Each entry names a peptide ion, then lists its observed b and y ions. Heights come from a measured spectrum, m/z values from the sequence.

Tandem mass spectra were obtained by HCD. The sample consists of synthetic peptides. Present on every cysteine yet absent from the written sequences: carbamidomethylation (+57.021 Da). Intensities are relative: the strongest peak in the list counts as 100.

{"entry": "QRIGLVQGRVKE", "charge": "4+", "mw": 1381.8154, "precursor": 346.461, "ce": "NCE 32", "mass_to_charge": [148.060, 276.155, 285.167, 358.706, 408.240, 455.272, 554.341, 568.357, 588.346, 716.405, 815.473], "height": [44, 10, 38, 16, 20, 35, 8, 13, 95, 100, 18], "ion": ["y1", "y2", "b2", "y6++", "y7++", "b4", "b10++", "b5", "y5", "y6", "y7"]}

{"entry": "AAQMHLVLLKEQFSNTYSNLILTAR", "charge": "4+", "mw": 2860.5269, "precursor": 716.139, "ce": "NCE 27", "mass_to_charge": [136.074, 143.081, 175.119, 246.156, 347.204, 460.288, 573.372, 604.654, 652.324, 686.456, 688.019, 751.392, 763.728, 798.932, 800.499, 855.953, 864.472, 864.476, 887.531, 906.477, 977.560, 988.009, 1050.594, 1088.546, 1145.089], "height": [61, 3, 19, 6, 27, 100, 72, 16, 9, 12, 5, 11, 16, 5, 9, 7, 12, 12, 24, 13, 15, 9, 7, 19, 7], "ion": ["Y immonium", "b2", "y1", "y2", "y3", "y4", "y5", "b16+++", "b6", "y6", "b18+++", "b7", "b20+++", "b14++", "y7", "b15++", "y22+++", "b8", "y8", "b16++", "b9", "b17++", "y9", "b19++", "b20++"]}

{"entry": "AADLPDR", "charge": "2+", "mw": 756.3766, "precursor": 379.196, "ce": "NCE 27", "mass_to_charge": [143.081, 175.119, 250.645, 258.108, 290.146, 343.677, 371.193, 387.199, 500.283, 615.310, 686.347], "height": [36, 17, 2, 44, 2, 1, 1, 80, 44, 100, 18], "ion": ["b2", "y1", "y4++", "b3", "y2", "y6++", "b4", "y3", "y4", "y5", "y6"]}

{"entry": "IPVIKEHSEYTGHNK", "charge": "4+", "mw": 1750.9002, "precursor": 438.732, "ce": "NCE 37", "mass_to_charge": [147.113, 199.611, 211.144, 228.122, 261.156, 278.646, 310.213, 360.177, 398.215, 455.236, 481.572, 536.744, 556.284, 601.265, 665.313, 719.347, 721.855, 771.389, 848.390, 935.422, 1072.481, 1201.523], "height": [27, 4, 6, 4, 55, 8, 6, 20, 19, 35, 5, 18, 100, 15, 42, 49, 17, 5, 14, 34, 16, 5], "ion": ["y1", "y3++", "b2", "y4++", "y2", "y5++", "b3", "y6++", "y3", "y4", "y12+++", "y9++", "y5", "y10++", "y11++", "y6", "y12++", "y13++", "y7", "y8", "y9", "y10"]}

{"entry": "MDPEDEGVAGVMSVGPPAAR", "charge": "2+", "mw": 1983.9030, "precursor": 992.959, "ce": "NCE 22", "mass_to_charge": [175.119, 246.156, 414.246, 473.170, 511.299, 568.320, 588.197, 667.389, 717.240, 754.421, 774.261, 869.925, 873.329, 885.461, 927.439, 944.367, 1001.388, 1041.551, 1100.456, 1112.588, 1211.656, 1231.497, 1268.678, 1318.529, 1397.721, 1417.597, 1474.619, 1512.748], "height": [3, 2, 1, 3, 27, 46, 5, 9, 11, 18, 4, 100, 37, 28, 3, 23, 6, 39, 20, 48, 5, 9, 13, 4, 5, 14, 12, 3], "ion": ["y1", "y2", "y4", "b4", "y5", "y6", "b5", "y7", "b6", "y8", "b7", "y18++", "b8", "y9", "y19++", "b9", "b10", "y11", "b11", "y12", "y13", "b12", "y14", "b13", "y15", "b14", "b15", "y16"]}

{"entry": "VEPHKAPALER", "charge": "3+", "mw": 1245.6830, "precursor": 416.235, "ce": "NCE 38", "mass_to_charge": [175.119, 209.126, 229.118, 293.171, 304.162, 392.737, 417.246, 461.267, 463.230, 488.283, 509.793, 585.336, 591.325, 656.373, 662.362, 784.468, 921.526], "height": [59, 1, 28, 20, 19, 4, 39, 33, 1, 44, 4, 99, 1, 100, 1, 84, 9], "ion": ["y1", "y3++", "b2", "y5++", "y2", "y7++", "y3", "y8++", "b4", "y4", "y9++", "y5", "b5", "y6", "b6", "y7", "y8"]}

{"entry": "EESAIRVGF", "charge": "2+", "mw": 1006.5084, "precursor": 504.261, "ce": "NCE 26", "mass_to_charge": [166.086, 223.108, 259.092, 296.184, 322.176, 331.703, 346.124, 375.219, 417.162, 421.722, 478.277, 591.361, 662.398, 686.347, 749.430, 785.415, 842.437, 878.473], "height": [23, 24, 22, 1, 10, 3, 2, 16, 3, 1, 88, 74, 31, 2, 100, 3, 3, 3], "ion": ["y1", "y2", "b2", "y5++", "y3", "y6++", "b3", "y7++", "b4", "b8++", "y4", "y5", "y6", "b6", "y7", "b7", "b8", "y8"]}

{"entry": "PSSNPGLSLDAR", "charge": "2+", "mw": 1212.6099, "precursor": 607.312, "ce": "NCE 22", "mass_to_charge": [185.092, 246.156, 386.167, 414.732, 515.270, 561.299, 653.325, 674.383, 731.405, 828.457, 942.500, 968.468, 1029.532, 1116.564], "height": [20, 73, 57, 19, 4, 36, 13, 3, 14, 100, 12, 65, 36, 21], "ion": ["b2", "y2", "b4", "y8++", "y10++", "y5", "b7", "y6", "y7", "y8", "y9", "b10", "y10", "y11"]}

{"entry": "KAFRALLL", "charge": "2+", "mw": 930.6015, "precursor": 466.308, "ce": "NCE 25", "mass_to_charge": [132.102, 200.139, 245.186, 344.219, 400.761, 503.309, 574.346, 585.408, 687.430, 732.477, 800.514, 803.514], "height": [21, 5, 19, 14, 100, 2, 1, 2, 20, 29, 20, 64], "ion": ["y1", "b2", "y2", "b6++", "b7++", "b4", "b5", "y5", "b6", "y6", "b7", "y7"]}